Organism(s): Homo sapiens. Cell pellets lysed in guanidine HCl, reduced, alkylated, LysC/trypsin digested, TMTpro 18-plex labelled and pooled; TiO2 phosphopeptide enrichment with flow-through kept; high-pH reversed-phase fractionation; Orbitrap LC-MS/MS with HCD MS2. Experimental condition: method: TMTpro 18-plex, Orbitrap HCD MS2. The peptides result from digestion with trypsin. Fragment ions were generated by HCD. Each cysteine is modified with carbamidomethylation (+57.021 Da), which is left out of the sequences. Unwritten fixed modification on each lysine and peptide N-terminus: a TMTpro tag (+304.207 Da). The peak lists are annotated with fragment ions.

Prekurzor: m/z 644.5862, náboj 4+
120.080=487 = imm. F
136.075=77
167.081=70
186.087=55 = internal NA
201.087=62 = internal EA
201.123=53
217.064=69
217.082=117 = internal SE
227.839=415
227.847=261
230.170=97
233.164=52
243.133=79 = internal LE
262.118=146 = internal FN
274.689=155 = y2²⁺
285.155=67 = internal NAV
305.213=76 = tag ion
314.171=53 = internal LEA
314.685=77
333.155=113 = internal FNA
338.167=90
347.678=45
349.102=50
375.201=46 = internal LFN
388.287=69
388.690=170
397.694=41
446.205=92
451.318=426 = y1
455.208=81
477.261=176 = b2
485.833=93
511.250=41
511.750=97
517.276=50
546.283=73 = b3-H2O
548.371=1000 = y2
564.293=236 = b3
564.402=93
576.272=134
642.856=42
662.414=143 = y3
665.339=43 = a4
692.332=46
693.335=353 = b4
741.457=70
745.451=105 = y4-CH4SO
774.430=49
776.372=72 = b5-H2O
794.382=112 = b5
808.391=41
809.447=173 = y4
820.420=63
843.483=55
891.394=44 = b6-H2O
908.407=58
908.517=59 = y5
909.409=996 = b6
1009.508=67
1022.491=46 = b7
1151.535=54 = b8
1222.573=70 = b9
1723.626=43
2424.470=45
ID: GDSETDLEALFNAVM[Oxidation]NPK
Conf.: 0.99
Modified residues: oxidation on M15
Formula: C99[13C]14H181N23[15N]4O38S
Precursor error: +0.9 ppm
Matched intensity: 66%
Backbone bonds with an ion: 13 of 17
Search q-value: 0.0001
Protein match: Transcriptional coactivator YAP1 (YAP1, P46937)
Residues: 59-76
Taxon: Homo sapiens
Precursor neutral mass: 2574.316 Da
Stretches of unproven order: G1-D2, L10-A13